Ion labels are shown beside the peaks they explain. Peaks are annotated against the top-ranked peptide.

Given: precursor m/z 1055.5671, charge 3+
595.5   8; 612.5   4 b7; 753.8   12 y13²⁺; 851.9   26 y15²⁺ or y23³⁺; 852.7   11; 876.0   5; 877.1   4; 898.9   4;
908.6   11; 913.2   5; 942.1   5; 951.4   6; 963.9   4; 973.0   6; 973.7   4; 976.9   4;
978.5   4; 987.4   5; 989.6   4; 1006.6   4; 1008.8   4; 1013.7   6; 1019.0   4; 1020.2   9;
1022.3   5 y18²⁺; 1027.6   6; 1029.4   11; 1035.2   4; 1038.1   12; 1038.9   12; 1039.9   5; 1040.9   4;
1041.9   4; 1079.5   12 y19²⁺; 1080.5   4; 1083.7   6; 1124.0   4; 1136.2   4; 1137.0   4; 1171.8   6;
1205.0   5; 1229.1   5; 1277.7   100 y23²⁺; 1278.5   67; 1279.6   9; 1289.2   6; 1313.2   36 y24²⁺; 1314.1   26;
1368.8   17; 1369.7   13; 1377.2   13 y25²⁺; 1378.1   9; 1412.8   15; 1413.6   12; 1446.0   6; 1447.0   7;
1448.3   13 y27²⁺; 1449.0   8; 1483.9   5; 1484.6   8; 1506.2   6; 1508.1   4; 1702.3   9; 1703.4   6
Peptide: QAAAAQAPDAINVEIPVPFQLHLLQEGPAR
Probability correct: 0.90
PTMs: none | Calculated mass: 3163.6778 Da | Precursor error: +0.5 ppm | Explained intensity: 33% | Protein's organism: Selaginella moellendorffii | Measured neutral mass: 3163.679 Da | Stretches of unproven order: Q1-A3, P8-I11, V13-V17, P18-R30

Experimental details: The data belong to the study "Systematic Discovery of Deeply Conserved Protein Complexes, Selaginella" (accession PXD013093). This one is from Selaginella moellendorffii. Digestion enzyme: trypsin. Instrument of acquisition: Orbitrap Fusion Lumos. MS2 resolution: low (0.5 m/z tolerance).